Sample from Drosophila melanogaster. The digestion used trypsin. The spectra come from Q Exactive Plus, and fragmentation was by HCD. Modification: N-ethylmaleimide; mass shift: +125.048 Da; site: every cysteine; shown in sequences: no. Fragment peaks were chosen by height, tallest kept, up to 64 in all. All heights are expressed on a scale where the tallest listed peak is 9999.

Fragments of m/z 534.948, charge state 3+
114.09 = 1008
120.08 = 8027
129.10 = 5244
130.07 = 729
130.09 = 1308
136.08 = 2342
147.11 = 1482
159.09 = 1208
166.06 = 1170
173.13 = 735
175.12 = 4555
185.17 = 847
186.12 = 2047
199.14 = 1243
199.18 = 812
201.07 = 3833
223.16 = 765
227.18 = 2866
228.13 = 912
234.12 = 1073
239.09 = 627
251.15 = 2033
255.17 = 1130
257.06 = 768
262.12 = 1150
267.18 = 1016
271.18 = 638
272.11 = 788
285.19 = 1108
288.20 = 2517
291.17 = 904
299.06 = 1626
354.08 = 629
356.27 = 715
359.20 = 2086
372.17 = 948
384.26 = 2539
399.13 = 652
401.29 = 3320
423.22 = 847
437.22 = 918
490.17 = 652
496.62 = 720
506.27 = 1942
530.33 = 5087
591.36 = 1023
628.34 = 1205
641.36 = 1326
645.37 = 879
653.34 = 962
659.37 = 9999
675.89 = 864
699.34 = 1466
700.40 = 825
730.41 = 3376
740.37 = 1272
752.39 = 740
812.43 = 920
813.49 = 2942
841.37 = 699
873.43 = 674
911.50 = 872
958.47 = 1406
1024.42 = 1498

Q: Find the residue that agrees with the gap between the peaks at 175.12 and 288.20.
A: Peak-to-peak difference 113.08; matches leucine or isoleucine (L/I), residue mass 113.08.

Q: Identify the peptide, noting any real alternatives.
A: GKVVFNCAEELLR
Probability correct: 99%

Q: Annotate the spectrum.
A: 120.08 immonium F, 175.12 y1+, 186.12 b2+, 199.14 VV internal, 199.18 LL-CO internal, 227.18 LL internal, 234.12 FN-CO internal, 262.12 FN internal, 267.18 b3-H2O+, 271.18 y2-NH3+, 285.19 b3+, 288.20 y2+, 356.27 a4+, 384.26 b4+, 401.29 y3+, 437.22 b7++, 490.17 FNC internal, 530.33 y4+, 628.34 b6-NH3+, 641.36 y5-H2O+, 645.37 b6+, 659.37 y5+, 730.41 y6+, 873.43 b7+, 958.47 y7+

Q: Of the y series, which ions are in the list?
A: y1, y2, y3, y4, y5, y6 and y7.

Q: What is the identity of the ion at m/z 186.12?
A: m/z 186.12 = b2+; the first 2 residues (GK), charge 1+.

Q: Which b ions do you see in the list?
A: b2, b3, b4, b6 and b7.

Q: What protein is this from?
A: HEAT repeat-containing protein 5A (Heatr5, A0A0B4KGF6), residues 585 to 597 (shared; other genes: 1).